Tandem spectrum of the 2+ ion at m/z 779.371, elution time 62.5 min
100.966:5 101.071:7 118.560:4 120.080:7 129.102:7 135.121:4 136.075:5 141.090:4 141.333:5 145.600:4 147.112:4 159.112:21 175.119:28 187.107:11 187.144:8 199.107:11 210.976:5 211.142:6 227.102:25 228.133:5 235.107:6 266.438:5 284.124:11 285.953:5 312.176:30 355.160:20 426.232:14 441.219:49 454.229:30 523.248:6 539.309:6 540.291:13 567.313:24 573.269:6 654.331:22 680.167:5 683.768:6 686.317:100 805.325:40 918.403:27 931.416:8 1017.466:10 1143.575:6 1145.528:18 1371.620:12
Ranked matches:
1) SVPEGAVIC[+47.9847]NVEHR	0.90
Cleavages seen: 10 of 13
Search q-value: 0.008
Protein match: Ribosomal protein L2 C-terminal domain-containing protein (AXG93_3114s1150, A0A176WA27)
Position in protein: 106-119
Protein's organism: Marchantia polymorpha
Precursor neutral mass: 1556.727 Da
What each peak is: 175.119: y1, 312.176: y2, 441.219: y3, 540.291: y4, 654.331: y5, 805.325: y6, 918.403: y7, 1017.466: y8, 1145.528: y10, 573.269: y10 2+, 1371.620: y12, 686.317: y12 2+, 187.107: b2, 523.248: b6-H2O, 159.112: a2, 199.107: int(PE-CO), 227.102: int(PE), 228.133: int(GAV), 284.124: int(PEG), 355.160: int(PEGA), 454.229: int(PEGAV), 567.313: int(PEGAVI)

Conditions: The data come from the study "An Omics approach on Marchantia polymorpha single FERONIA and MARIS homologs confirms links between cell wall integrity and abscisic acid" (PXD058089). The sample comes from Marchantia polymorpha. Experimental condition: run type: fraction series; material: thallus with rhizoids; pooled conditions: Tak-1, Tak-2, Mpfer-1, Mpmri-1; extract: strong cation exchange fractionation; fraction: SCX fraction 6. Digested with trypsin. Acquired on Q Exactive Plus with HCD.